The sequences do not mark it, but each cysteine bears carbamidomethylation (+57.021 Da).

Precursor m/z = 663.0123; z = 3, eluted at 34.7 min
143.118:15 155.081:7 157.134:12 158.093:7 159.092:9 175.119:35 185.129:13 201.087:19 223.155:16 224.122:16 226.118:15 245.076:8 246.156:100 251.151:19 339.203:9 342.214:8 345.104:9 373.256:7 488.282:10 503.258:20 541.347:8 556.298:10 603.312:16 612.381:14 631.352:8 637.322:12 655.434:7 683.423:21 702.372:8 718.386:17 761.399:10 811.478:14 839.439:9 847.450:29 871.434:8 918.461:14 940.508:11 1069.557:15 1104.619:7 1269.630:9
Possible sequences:
#1 SRLLAAAQEEAESKAADAR (firm)
Modified residues: none
Formula: C81H139N27O31
Error: +1.0 ppm
Explained intensity: 59%
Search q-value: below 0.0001
Residues the ladder does not order: S1-A5, A11-E12, A15-D17
What each peak is:
143.118 15 n/a
155.081 7 n/a
157.134 12 internal LA-CO
158.093 7 y1-NH3
159.092 9 n/a
175.119 35 y1
185.129 13 internal LA
201.087 19 internal EA
223.155 16 n/a
224.122 16 n/a
226.118 15 n/a
245.076 8 n/a
246.156 100 y2
251.151 19 n/a
339.203 9 n/a
342.214 8 b7^2+
345.104 9 n/a
373.256 7 n/a
488.282 10 n/a
503.258 20 y5
541.347 8 b5
556.298 10 n/a
603.312 16 n/a
612.381 14 b6
631.352 8 y6
637.322 12 n/a
655.434 7 n/a
683.423 21 b7
702.372 8 n/a
718.386 17 y7
761.399 10 n/a
811.478 14 b8
839.439 9 n/a
847.450 29 n/a
871.434 8 b17^2+
918.461 14 y9
940.508 11 b9
1069.557 15 b10
1104.619 7 n/a
1269.630 9 b12

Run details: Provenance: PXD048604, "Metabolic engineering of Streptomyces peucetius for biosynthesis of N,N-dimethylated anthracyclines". The sample was taken from Streptomyces peucetius subsp. caesius. Enzymatic digestion was performed using trypsin. Note that the data were acquired on Q Exactive HF with HCD fragmentation.